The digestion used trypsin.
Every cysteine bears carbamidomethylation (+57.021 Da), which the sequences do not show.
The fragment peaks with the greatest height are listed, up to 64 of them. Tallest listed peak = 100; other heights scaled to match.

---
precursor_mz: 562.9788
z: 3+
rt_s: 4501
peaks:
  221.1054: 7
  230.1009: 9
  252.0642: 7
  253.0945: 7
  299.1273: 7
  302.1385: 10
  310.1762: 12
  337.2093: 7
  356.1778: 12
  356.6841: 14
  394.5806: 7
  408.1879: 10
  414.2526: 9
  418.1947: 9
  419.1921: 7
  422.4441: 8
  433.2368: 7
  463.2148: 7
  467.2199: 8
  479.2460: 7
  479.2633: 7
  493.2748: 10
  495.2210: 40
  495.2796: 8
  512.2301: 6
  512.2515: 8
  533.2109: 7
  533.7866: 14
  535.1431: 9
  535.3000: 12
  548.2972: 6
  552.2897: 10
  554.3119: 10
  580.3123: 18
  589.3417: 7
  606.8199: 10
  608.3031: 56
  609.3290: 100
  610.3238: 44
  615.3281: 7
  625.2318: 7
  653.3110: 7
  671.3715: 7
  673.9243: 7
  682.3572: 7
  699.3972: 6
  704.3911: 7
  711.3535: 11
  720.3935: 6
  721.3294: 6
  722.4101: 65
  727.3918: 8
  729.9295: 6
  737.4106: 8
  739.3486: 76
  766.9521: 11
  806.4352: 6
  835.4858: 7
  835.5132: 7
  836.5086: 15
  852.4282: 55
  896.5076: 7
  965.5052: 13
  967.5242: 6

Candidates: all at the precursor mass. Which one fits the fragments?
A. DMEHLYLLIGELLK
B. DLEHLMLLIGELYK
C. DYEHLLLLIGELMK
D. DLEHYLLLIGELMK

B, that is, DLEHLMLLIGELYK. Series b and y, matched ions: 0 for A, 9 for B, 0 for C and 1 for D.

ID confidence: 99%
What each peak is:
y5 609.3290
b6 739.3486
y6 722.4101
b5 608.3031
b7 852.4282
b4 495.2210
a5 580.3123
b8 965.5052
y2 310.1762
a6 711.3535
int. LEHL 493.2748
y6-H2O 704.3911
y7 835.4858
b6-H2O 721.3294